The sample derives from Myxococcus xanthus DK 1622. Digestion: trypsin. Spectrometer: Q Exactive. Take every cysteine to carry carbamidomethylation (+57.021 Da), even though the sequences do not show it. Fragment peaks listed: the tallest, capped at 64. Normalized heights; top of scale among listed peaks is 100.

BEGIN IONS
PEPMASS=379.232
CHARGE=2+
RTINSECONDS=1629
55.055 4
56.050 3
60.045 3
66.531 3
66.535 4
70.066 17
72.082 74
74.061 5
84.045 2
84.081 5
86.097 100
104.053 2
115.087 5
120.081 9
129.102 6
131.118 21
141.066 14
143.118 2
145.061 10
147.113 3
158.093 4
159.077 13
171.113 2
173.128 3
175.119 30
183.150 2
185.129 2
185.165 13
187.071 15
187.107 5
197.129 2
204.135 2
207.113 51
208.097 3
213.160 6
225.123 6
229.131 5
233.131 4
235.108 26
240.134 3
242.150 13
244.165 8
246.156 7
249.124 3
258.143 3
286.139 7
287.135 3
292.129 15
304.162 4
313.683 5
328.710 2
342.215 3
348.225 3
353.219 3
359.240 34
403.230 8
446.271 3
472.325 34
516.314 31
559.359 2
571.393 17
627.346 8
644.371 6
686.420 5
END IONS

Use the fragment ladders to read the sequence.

Precursor m/z = 379.232, charge = 2+, neutral mass = 756.449 Da.

y ions read from the C-terminal end; the starting point is water plus a proton (19.018):
y1 175.119: +156.101 = R
y2 246.156: +71.037 = A
y3 359.240: +113.084 = L/I
y4 472.325: +113.085 = L/I
y5 571.393: +99.068 = V
y6 686.420: +115.027 = D
MH+ exceeds the last y ion by 71.04, corresponding to A

With a proton (1.007) as the starting point, the b ladder from the N-terminus reads:
b? 187.071: +186.064 = a mass that would fit W, or A + D, or E + G
b? 286.139: +99.068 = V

Record: peptide ADVILAR, matched; mass 756.449 Da, calculated. The mass differences alone cannot distinguish L from I.

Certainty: secure, 99%
Peak assignments: [(72.082, "imm(V)"), (86.097, "imm(L/I)"), (158.093, "y1-NH3"), (159.077, "a2"), (175.119, "y1"), (185.129, "internal LA"), (185.165, "internal VI-CO"), (187.071, "b2"), (213.160, "internal VI"), (229.131, "y2-NH3"), (246.156, "y2"), (258.143, "a3"), (286.139, "b3"), (342.215, "y3-NH3"), (359.240, "y3"), (472.325, "y4"), (571.393, "y5"), (686.420, "y6")]